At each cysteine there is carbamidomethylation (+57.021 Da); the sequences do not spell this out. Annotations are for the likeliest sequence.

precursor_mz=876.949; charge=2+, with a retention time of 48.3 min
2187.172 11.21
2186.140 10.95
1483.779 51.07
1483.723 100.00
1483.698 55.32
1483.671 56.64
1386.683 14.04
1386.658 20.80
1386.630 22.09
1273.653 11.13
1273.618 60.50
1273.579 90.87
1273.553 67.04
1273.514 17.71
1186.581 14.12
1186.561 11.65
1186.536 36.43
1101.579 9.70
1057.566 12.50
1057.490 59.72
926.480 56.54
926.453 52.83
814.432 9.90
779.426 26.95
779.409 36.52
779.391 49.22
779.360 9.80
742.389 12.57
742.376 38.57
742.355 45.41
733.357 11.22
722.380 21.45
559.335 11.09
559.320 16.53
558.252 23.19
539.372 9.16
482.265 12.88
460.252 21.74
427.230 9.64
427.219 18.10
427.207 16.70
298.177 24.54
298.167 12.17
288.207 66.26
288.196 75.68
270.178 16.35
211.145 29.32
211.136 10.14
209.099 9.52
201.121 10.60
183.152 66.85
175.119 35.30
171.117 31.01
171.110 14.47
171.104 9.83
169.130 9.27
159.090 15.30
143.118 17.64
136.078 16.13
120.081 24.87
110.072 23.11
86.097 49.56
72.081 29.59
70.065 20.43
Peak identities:
  175.119 y1+
  288.207 y2+
  460.252 y4+
  559.320 y5+
  722.380 y6+
  779.409 y7+
  926.480 y8+
  1186.561 y10+
  1273.579 y11+
  1386.683 y12+
  1483.723 y13+
  742.376 y13++
  171.110 b2+
  270.178 b3+
  733.357 y13-H2O++
  143.118 a2+
  298.177 internal PLS
  427.219 internal PLSE
  70.065 P immonium
  72.081 V immonium
  86.097 L/I immonium
  120.081 F immonium
  136.078 Y immonium
Proposed peptide: GLVPLSEMFGYVGDLR 99%
Mods: none
Molecular formula: C80H125N19O23S
Monoisotopic mass: 1751.8916 Da
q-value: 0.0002
Protein: Elongation factor G (fusA, A0ABM9GR46)
Location: 660-675
Organism: Streptomyces globisporus
Measured neutral mass: 1751.883 Da
Stretches of unproven order: G1-L2, E7-M8, G13-D14

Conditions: The analysed material came from Streptomyces globisporus. Mycelium sonicated in ammonium bicarbonate, TCA/acetone precipitation, DTT reduction, iodoacetamide alkylation, trypsin/LysC digestion; microflow C18 LC (90 min gradient) on a TripleTOF 5600, positive ESI, data-dependent acquisition. The sample: material: mycelium; setting: rhizosphere isolate of wild medicinal plants; medium: ISP-4 broth; time: 3 days growth; extract: intracellular proteins, tryptic digest. Protein cleavage by trypsin. The peptides were measured on TripleTOF 5600.